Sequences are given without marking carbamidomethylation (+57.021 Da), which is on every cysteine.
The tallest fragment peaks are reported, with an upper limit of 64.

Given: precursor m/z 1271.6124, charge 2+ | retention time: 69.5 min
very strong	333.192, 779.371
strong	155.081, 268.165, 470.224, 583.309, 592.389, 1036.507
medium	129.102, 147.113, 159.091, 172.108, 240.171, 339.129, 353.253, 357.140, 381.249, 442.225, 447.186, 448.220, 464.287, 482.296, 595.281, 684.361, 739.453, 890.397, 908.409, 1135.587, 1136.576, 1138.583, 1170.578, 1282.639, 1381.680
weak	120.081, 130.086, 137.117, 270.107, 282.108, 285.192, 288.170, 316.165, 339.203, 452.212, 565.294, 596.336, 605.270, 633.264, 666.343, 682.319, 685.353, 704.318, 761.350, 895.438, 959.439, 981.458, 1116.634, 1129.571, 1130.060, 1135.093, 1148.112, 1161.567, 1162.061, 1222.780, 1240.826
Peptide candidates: {"SDPGLLTNTM(ox)DVFVKEPSFDWK": "99%"}
Modified residues: oxidation on M10; Formula: C115H172N26O37S; Calculated monoisotopic mass: 2541.2097 Da; Matched intensity: 76%; Cleavages seen: 15 of 21; Source protein: DNA-dependent protein kinase catalytic subunit (PRKDC, P78527); Order not shown by the fragments: S1-D2, P3-G4, N8-V12
Fragment matches: {"imm(F)": 120.081, "y1-H2O": 129.102, "y1-NH3": 130.086, "y1": 147.113, "PG internal": 155.081, "imm(W)": 159.091, "PGL internal": 268.165, "DPG internal": 270.107, "b3-H2O": 282.108, "y2-NH3": 316.165, "y2": 333.192, "b4-H2O": 339.129, "b4": 357.140, "PGLL internal": 381.249, "PSFD internal": 447.186, "y3": 448.220, "b5-H2O": 452.212, "b5": 470.224, "PGLLT internal": 482.296, "b6-H2O": 565.294, "b6": 583.309, "y4": 595.281, "PGLLTN internal": 596.336, "PSFDW internal": 633.264, "b7-H2O": 666.343, "y5": 682.319, "b7": 684.361, "y6-H2O": 761.350, "y6": 779.371, "y7-H2O": 890.397, "y7": 908.409, "y8": 1036.507, "y9": 1135.587, "y20-CH4SO 2+": 1138.583, "y20-H2O 2+": 1161.567, "y20-NH3 2+": 1162.061, "y20 2+": 1170.578, "y10": 1282.639}

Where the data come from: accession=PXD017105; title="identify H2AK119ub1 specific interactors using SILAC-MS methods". Origin (species): Homo sapiens. Conditions of this sample: strain: HEK293T; material: nuclear extract pull-down; extract: mononucleosome pull-down, in-gel digest; bait: H2AK119ub1 mononucleosome and unmodified H2A mononucleosome mixed. The proteins underwent trypsin digestion. Fragmentation: HCD; instrument: Q Exactive.